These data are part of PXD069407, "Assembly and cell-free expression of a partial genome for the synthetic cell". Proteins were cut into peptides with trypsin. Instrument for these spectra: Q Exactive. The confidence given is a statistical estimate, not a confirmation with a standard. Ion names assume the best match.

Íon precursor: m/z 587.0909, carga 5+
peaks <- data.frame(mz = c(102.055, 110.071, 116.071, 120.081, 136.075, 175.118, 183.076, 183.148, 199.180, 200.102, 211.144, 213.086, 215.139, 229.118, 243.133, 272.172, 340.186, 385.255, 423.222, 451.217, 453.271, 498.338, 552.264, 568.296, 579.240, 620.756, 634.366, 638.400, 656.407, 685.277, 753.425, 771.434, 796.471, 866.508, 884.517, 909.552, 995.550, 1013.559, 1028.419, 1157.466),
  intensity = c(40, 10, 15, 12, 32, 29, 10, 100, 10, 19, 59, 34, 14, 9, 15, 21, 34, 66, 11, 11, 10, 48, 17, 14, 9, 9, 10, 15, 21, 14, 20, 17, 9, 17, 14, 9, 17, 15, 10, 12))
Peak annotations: [(175.12, "y1"), (272.17, "y2"), (385.26, "y3"), (498.34, "y4"), (656.41, "y6"), (771.43, "y7"), (884.52, "y8"), (1013.56, "y9"), (200.10, "b2"), (1157.47, "b8"), (579.24, "b8^2"), (685.28, "b10^2"), (638.40, "y6-H2O"), (753.43, "y7-H2O"), (866.51, "y8-H2O"), (995.55, "y9-H2O"), (183.08, "b2-NH3"), (183.15, "int. LP-CO"), (211.14, "int. LP"), (213.09, "int. PD"), (215.14, "int. TL"), (229.12, "int. DL"), (243.13, "int. LE"), (340.19, "int. PLE"), (423.22, "int. LPDP"), (453.27, "int. LEPL"), (552.26, "int. PDPLE"), (568.30, "int. PLEID"), (102.06, "Imm-E"), (110.07, "Imm-H")]
Best match: AQC[Glutathione]LAHDLPDPLEPLEIDGTLLPR
Posterior probability: 35%
Alternative assignments: another sequence or form 65%
Neutral mass: 2930.418 Da